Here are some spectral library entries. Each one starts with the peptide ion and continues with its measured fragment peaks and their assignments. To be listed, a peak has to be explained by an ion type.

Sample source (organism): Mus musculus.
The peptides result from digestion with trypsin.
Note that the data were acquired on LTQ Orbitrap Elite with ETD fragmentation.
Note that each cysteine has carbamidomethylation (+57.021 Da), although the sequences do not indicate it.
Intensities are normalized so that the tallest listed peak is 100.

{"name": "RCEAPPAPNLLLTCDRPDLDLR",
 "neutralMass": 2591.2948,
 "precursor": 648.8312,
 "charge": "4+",
 "x": [159.100, 174.135, 175.119, 272.184, 288.202, 334.165, 387.211, 463.208, 500.295, 615.324, 622.798, 675.377, 679.333, 725.895, 728.351, 735.878, 792.422, 792.918, 805.909, 868.475, 896.440, 933.489, 933.987, 983.497, 990.003, 1010.481, 1047.513, 1048.018, 1066.059, 1104.057, 1123.567, 1130.586, 1161.579, 1162.073, 1218.122, 1236.652, 1349.729, 1350.734, 1471.758, 1584.848],
 "rel": [31, 12, 9, 21, 6, 86, 20, 100, 28, 17, 7, 5, 7, 15, 27, 26, 13, 15, 22, 39, 10, 16, 22, 15, 16, 18, 19, 27, 55, 15, 26, 47, 12, 21, 23, 8, 6, 7, 10, 9],
 "assignment": ["z1", "c1", "y1", "z2", "y2", "c2", "z3", "c3", "z4", "z5", "z10++", "c12++", "z11++", "c13++", "c6", "z12++", "z13++", "z13++ 13C", "c14++", "z7", "c8", "z16++", "z16++ 13C", "z8", "c17++", "c9", "c18++", "c18++ 13C", "z19++", "c19++", "c10", "z20++", "c20++", "c20++ 13C", "c21++", "c11", "c12", "c12 13C", "z12+H", "z13+H"]}
How sure: confident, 99%

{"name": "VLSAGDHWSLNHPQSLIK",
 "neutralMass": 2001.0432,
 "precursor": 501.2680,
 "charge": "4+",
 "x": [131.094, 147.113, 230.186, 244.178, 317.218, 357.262, 388.256, 444.294, 445.278, 460.757, 517.301, 542.286, 560.304, 560.815, 572.354, 599.305, 629.659, 629.993, 685.426, 697.365, 716.361, 716.860, 722.384, 779.899, 780.395, 806.458, 807.473, 808.404, 808.911, 823.906, 824.406, 843.929, 844.430, 880.447, 880.947, 883.442, 920.501, 921.510, 936.994, 937.493, 970.476, 1033.594, 1034.595, 1083.557, 1121.636, 1197.595, 1198.604, 1307.707, 1444.761, 1559.793, 1560.787, 1616.816, 1646.800, 1687.849],
 "rel": [5, 4, 4, 11, 37, 68, 22, 49, 72, 24, 18, 8, 20, 35, 20, 7, 9, 12, 5, 18, 17, 17, 23, 53, 100, 11, 8, 18, 22, 66, 77, 29, 39, 10, 13, 34, 8, 16, 28, 39, 18, 6, 15, 23, 15, 6, 7, 6, 9, 25, 36, 5, 8, 13],
 "assignment": ["z1", "y1", "c2", "z2", "c3", "z3", "c4", "z4", "c5", "z8++", "z9++", "c10++", "c6", "z10++", "z5", "c11++", "z17+++", "z17+++ 13C", "y6", "c7", "c13++", "c13++ 13C", "z12++", "z13++", "c14++", "z7", "z7+H", "z14++", "z14++ 13C", "c15++", "c15++ 13C", "z15++", "z15++ 13C", "c16++", "c16++ 13C", "c8", "z8", "z8+H", "c17++", "c17++ 13C", "c9", "z9", "z9+H", "c10", "z10+H", "c11", "c11 13C", "z11+H", "z12+H", "z13+H", "z13+H 13C", "z14+H", "c15", "z15+H"]}
How sure: confident, 99%

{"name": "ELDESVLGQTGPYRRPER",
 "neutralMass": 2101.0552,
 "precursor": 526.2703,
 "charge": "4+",
 "x": [159.100, 175.119, 260.161, 288.142, 349.203, 375.187, 430.734, 504.230, 507.772, 541.296, 558.297, 591.263, 615.316, 622.325, 650.836, 651.336, 653.006, 653.338, 707.380, 756.907, 757.407, 781.893, 800.428, 800.928, 860.437, 864.948, 908.474, 908.971, 922.462, 922.963, 972.994, 973.493, 979.004, 1015.539, 1089.542, 1243.608, 1406.686, 1600.854, 1601.860],
 "rel": [77, 9, 18, 20, 10, 12, 8, 38, 24, 27, 6, 8, 4, 12, 6, 9, 6, 9, 9, 6, 8, 27, 30, 37, 12, 12, 13, 16, 13, 19, 66, 100, 7, 11, 17, 5, 5, 11, 12],
 "assignment": ["z1", "y1", "c2", "z2", "z5++", "c3", "z6++", "c4", "z8++", "z4", "z9++", "c5", "z16+++", "z10++", "z11++", "z11++ 13C", "z17+++", "z17+++ 13C", "z12++", "z13++", "z13++ 13C", "c14++", "z14++", "z14++ 13C", "c8", "z15++", "c16++", "c16++ 13C", "z16++", "z16++ 13C", "c17++", "c17++ 13C", "z17++", "z8+H", "c10", "c12", "c13", "z14+H", "z14+H 13C"]}
How sure: confident, 99%

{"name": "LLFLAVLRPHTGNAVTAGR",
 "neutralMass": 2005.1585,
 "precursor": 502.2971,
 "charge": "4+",
 "x": [159.100, 244.202, 287.158, 388.205, 391.271, 484.244, 487.273, 504.352, 558.311, 575.391, 589.382, 589.883, 610.822, 639.902, 672.355, 674.464, 716.896, 725.439, 729.370, 752.419, 752.914, 760.952, 761.457, 787.548, 808.957, 809.463, 810.479, 830.429, 861.013, 861.514, 882.503, 925.037, 925.547],
 "rel": [66, 13, 51, 43, 59, 15, 28, 33, 75, 18, 27, 36, 45, 21, 38, 26, 18, 78, 19, 39, 55, 24, 39, 23, 50, 54, 32, 35, 31, 43, 19, 65, 100],
 "assignment": ["z1", "c2", "z3", "z4", "c3", "z10++", "z5", "c4", "z6", "c5", "c10++", "c10++ 13C", "z12++", "c11++", "z7", "c6", "z14++", "c13++", "z8", "z15++", "z15++ 13C", "c14++", "c14++ 13C", "c7", "z16++", "z16++ 13C", "c15++", "z9", "c16++", "c16++ 13C", "z17++", "c18++", "c18++ 13C"]}
How sure: confident, 99%